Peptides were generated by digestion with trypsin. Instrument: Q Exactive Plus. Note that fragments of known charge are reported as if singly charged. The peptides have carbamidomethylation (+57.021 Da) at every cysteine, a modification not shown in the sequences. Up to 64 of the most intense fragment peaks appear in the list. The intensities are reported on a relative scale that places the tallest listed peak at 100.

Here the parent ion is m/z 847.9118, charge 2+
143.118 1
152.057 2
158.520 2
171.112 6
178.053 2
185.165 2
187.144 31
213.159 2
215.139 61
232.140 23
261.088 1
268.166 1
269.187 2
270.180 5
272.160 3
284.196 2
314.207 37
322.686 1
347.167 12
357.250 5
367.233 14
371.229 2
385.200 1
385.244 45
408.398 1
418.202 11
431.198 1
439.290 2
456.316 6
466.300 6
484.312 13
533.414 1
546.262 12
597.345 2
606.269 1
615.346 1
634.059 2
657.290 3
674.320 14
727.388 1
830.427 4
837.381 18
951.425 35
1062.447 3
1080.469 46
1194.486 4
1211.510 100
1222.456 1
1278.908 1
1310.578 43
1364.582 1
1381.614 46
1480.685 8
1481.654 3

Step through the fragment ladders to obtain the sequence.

A precursor at m/z 847.9118 with charge 2+ means a neutral mass of 1693.809 Da.

y ions, from the C-terminus, starting at water plus a proton (19.018):
y2 232.140: +213.122 = a gap, perhaps G + R, or N + V
y3 347.167: +115.027 = D
y4 418.202: +71.035 = A
y5 546.262: +128.060 = Q
y6 674.320: +128.058 = Q
y7 837.381: +163.061 = Y
y8 951.425: +114.044 = N
y9 1080.469: +129.044 = E
y10 1211.510: +131.041 = M
y11 1310.578: +99.068 = V
y12 1381.614: +71.036 = A
y13 1480.685: +99.071 = V
From the last y ion to the whole peptide (MH+): 214.13 = a gap, perhaps L/I + T

Starting from a proton (1.007), the b series reads from the N-terminus:
b2 215.139: +214.132 = a gap, perhaps L/I + T
b3 314.207: +99.068 = V
b4 385.244: +71.037 = A
b5 484.312: +99.068 = V

Together the steps give [gap 214.132]VAVMENYQQAD[gap 213.122], with each open stretch written as its mass.

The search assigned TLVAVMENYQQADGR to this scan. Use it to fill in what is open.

214.132: TL, 214.132 by calculation
213.122: GR, 213.123 by calculation
The peptide's calculated mass is 1693.809 Da.

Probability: 0.99
Annotated peaks: {"143.118": "VA-CO internal", "171.112": "VA internal", "185.165": "LV-CO internal", "187.144": "a2", "213.159": "LV internal", "215.139": "b2", "232.140": "y2", "261.088": "ME internal", "270.180": "VAV internal", "284.196": "LVA internal", "314.207": "b3", "347.167": "y3", "357.250": "a4", "367.233": "b4-H2O", "385.244": "b4", "418.202": "y4", "431.198": "AVME internal", "456.316": "a5", "466.300": "b5-H2O", "484.312": "b5", "546.262": "y5", "597.345": "b6-H2O", "657.290": "y6-NH3", "674.320": "y6", "837.381": "y7", "951.425": "y8", "1080.469": "y9", "1194.486": "y10-NH3", "1211.510": "y10", "1310.578": "y11", "1364.582": "y12-NH3", "1381.614": "y12", "1480.685": "y13"}